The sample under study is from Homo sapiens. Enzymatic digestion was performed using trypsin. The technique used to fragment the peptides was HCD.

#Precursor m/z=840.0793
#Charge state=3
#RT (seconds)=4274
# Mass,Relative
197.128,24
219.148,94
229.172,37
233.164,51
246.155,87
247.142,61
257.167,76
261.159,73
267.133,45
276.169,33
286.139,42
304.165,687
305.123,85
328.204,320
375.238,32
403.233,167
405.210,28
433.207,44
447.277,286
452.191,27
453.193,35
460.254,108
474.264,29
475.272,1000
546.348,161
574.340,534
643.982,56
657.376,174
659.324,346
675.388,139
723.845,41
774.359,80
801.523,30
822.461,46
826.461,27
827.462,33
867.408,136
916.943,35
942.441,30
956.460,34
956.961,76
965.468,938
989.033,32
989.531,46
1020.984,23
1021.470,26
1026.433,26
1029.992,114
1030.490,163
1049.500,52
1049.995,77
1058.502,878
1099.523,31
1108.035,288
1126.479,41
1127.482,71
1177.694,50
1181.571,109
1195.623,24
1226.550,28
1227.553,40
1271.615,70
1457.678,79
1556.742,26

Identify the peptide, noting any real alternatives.
[Carbamyl]-LFVGEPVWTAYNRPADHFEAR
Confidence: 99%

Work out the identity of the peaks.
965.468 is y16^2+, 1058.502 is y18^2+, 304.165 is b2, 659.324 is y5, 1108.035 is y19^2+, 403.233 is b3, 1030.490 is y17^2+ M+1, 867.408 is y14^2+, 1029.992 is y17^2+, 1181.571 is y20^2+, 460.254 is b4, 219.148 is internal FV-28, 246.155 is y2, 774.359 is y6, 1049.995 is y18-17^2+, 956.961 is y16-17^2+, 247.142 is internal FV, 1049.500 is y18-18^2+, 433.207 is internal FVGE, 286.139 is internal VGE, 723.845 is y12^2+, 916.943 is y15^2+, 956.460 is y16-18^2+, 276.169 is a2, 375.238 is a3, 1099.523 is y19-17^2+, 942.441 is y8, 1021.470 is y17-17^2+, 197.128 is internal PV, 1020.984 is y17-18^2+

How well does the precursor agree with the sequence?
From the calculated m/z, 840.0803, an error of -1.1 ppm follows.

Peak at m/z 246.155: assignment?
The ion at m/z 246.155 is y2, corresponding to the last 2 residues (AR), charge 1+.

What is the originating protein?
Acireductone dioxygenase (ADI1, Q9BV57), residues 148 to 168.

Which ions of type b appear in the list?
b2, b3 and b4.